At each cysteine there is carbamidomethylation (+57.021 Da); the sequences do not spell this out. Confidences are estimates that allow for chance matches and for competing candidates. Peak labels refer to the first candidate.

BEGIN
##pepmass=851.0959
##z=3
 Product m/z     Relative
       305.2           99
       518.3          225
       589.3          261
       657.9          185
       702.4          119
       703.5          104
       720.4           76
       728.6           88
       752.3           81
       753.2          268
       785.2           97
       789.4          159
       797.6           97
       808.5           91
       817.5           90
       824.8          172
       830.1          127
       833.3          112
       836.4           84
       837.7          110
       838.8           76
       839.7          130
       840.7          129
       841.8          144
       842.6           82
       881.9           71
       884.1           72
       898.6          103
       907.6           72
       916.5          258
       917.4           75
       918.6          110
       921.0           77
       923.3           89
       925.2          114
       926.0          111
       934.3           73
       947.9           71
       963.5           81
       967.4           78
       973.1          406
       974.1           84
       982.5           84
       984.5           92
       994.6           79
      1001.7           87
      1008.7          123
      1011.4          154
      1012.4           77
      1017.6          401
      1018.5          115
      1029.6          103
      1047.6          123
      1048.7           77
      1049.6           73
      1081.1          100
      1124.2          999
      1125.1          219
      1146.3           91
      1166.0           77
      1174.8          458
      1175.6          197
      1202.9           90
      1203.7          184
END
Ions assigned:
305.2	y3
518.3	y5
589.3	y6
702.4	y7
789.4	y8
918.6	y9
1047.6	y10
898.6	b9
1011.4	b10
817.5	b15++
881.9	b16++
982.5	b18++
1017.6	b19++
1124.2	b21++
1174.8	b22++
994.6	b10-NH3
808.5	b15-H2O++
916.5	b17-H2O++
973.1	b18-H2O++
1008.7	b19-H2O++
1012.4	b10 M+1
1048.7	y10 M+1
Proposed peptide: TPLQGAQTTIYCAVEESLANVTGK
Estimated confidence: 99%
Modified residues: only the fixed ones | Chemical formula: C109H179N29O39S | Calculated monoisotopic mass: 2550.2636 Da | Intensity explained: 50% | Backbone bonds with an ion: 10 of 23 | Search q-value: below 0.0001 | Precursor neutral mass: 2550.266 Da | Order not fixed by the main ion series: T1-T9, Y11-V14, N20-V21, G23-K24

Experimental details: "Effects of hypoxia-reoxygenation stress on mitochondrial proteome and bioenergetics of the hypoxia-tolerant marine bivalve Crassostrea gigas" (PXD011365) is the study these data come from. Species sampled: Magallana gigas. Sample conditions: material: gill mitochondria; extract: phosphoprotein-enriched mitochondrial proteins. Digest: trypsin. Low-resolution MS/MS; allow 0.5 m/z on fragment masses.